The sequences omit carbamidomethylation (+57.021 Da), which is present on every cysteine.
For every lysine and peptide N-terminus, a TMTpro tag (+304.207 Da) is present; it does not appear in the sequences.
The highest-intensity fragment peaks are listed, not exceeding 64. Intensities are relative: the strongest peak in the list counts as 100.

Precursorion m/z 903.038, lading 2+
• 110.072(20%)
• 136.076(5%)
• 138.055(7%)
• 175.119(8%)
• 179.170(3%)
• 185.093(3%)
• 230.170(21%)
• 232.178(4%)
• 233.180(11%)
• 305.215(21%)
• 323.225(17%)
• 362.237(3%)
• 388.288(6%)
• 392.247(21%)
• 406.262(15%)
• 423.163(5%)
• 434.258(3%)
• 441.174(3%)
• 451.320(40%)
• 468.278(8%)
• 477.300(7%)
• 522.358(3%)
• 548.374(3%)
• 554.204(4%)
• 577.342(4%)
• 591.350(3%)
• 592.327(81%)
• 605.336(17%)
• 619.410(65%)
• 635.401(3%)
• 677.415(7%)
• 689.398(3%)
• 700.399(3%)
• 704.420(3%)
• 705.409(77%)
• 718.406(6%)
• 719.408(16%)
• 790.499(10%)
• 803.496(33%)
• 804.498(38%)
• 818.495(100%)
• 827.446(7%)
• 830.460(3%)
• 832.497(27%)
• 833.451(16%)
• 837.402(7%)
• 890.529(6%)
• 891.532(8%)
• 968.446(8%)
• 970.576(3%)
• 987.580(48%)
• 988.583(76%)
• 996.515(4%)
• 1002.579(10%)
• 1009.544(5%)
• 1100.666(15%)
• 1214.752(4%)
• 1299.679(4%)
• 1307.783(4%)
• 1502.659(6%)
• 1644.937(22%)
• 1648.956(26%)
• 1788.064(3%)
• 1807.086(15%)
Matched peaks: 185.09 -> internal PS, 305.22 -> cleaved tag, 406.26 -> b1, 451.32 -> y1, 477.30 -> b2, 522.36 -> y2, 592.33 -> b3, 619.41 -> y3, 677.42 -> a4, 705.41 -> b4, 790.50 -> a5, 803.50 -> y5, 818.50 -> b5, 890.53 -> y6, 987.58 -> y7, 1002.58 -> b7, 1100.67 -> y8
Putative IDs: {"TADIIPSPSPAK": "99%"}
Matched intensity: 52%
Protein: Protein CASC3 (CASC3, A0A9F2Q2R6)
Location: 432-443
Precursor neutral mass: 1804.061 Da
Order not fixed by the main ion series: P8-S9

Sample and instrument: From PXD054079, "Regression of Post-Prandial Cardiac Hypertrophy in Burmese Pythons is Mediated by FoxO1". The sample comes from Python bivittatus. Recorded for this sample: material: heart ventricle tissue; mixed: pooled feeding timepoints (TMT multiplex). Proteins were proteolysed with trypsin. Recorded on Q Exactive HF-X. Fragment m/z values are singly charged equivalents where a charge could be assigned, and as recorded otherwise.